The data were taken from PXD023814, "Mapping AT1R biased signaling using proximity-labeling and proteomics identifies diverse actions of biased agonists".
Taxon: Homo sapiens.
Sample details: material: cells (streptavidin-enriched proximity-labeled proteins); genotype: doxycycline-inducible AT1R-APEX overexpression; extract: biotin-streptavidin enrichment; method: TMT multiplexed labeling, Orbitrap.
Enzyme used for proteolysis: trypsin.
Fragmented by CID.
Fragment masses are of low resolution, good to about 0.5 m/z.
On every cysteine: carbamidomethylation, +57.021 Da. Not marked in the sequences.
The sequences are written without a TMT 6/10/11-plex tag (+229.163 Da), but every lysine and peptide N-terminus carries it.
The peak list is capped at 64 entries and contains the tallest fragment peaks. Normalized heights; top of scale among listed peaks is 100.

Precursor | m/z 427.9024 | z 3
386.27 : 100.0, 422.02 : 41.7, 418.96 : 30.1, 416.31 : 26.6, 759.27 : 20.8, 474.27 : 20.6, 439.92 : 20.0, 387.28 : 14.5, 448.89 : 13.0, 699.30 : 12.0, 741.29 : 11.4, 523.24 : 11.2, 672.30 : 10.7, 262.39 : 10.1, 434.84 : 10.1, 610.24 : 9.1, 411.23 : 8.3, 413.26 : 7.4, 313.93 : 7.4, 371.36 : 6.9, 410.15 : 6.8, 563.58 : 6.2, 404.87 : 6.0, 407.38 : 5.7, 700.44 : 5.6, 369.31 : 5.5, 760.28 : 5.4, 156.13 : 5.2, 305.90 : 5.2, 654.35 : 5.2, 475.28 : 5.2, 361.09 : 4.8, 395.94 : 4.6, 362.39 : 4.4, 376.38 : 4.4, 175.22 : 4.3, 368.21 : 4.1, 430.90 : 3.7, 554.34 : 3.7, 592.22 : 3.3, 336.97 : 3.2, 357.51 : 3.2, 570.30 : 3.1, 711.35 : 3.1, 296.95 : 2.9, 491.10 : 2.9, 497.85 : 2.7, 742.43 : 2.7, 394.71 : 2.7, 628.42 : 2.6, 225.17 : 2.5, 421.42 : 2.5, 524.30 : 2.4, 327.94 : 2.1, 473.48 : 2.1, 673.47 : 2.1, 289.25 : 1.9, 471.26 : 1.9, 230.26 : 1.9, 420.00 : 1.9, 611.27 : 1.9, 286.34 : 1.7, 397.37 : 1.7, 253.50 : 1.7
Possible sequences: {"MLPTSHPNR": 0.99}
Theoretical neutral mass: 1280.6862 Da
Error: -0.7 ppm
Share of listed intensity explained: 58%
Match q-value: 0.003
From protein: Acetyl-CoA carboxylase 1 (ACACA, Q13085)
Measured neutral mass: 1280.685 Da
Specificity: one end was not made by the enzyme
Residues the ladder does not order: P7-R9
Fragment ions:
386.27 : 100.0 y3, 422.02 : 41.7 p-H2O^3+, 418.96 : 30.1 unknown, 416.31 : 26.6 unknown, 759.27 : 20.8 b5, 474.27 : 20.6 b2, 439.92 : 20.0 b6-H2O^2+, 387.28 : 14.5 y3 M+1, 448.89 : 13.0 b6^2+, 699.30 : 12.0 unknown, 741.29 : 11.4 b5-H2O, 523.24 : 11.2 y4, 672.30 : 10.7 b4, 262.39 : 10.1 y4^2+, 434.84 : 10.1 unknown, 610.24 : 9.1 y5, 411.23 : 8.3 unknown, 413.26 : 7.4 unknown, 313.93 : 7.4 unknown, 371.36 : 6.9 unknown, 410.15 : 6.8 unknown, 563.58 : 6.2 unknown, 404.87 : 6.0 unknown, 407.38 : 5.7 unknown, 700.44 : 5.6 unknown, 369.31 : 5.5 unknown, 760.28 : 5.4 b5 M+1, 156.13 : 5.2 unknown, 305.90 : 5.2 unknown, 654.35 : 5.2 b4-H2O, 475.28 : 5.2 b2 M+1, 361.09 : 4.8 b1, 395.94 : 4.6 unknown, 362.39 : 4.4 unknown, 376.38 : 4.4 unknown, 175.22 : 4.3 unknown, 368.21 : 4.1 y3-H2O, 430.90 : 3.7 unknown, 554.34 : 3.7 unknown, 592.22 : 3.3 unknown, 336.97 : 3.2 unknown, 357.51 : 3.2 unknown, 570.30 : 3.1 unknown, 711.35 : 3.1 y6, 296.95 : 2.9 unknown, 491.10 : 2.9 unknown, 497.85 : 2.7 unknown, 742.43 : 2.7 b5-H2O M+1, 394.71 : 2.7 unknown, 628.42 : 2.6 unknown, 225.17 : 2.5 unknown, 421.42 : 2.5 unknown, 524.30 : 2.4 y4 M+1, 327.94 : 2.1 unknown, 473.48 : 2.1 unknown, 673.47 : 2.1 b4 M+1, 289.25 : 1.9 unknown, 471.26 : 1.9 unknown, 230.26 : 1.9 unknown, 420.00 : 1.9 unknown, 611.27 : 1.9 y5 M+1, 286.34 : 1.7 unknown, 397.37 : 1.7 unknown, 253.50 : 1.7 unknown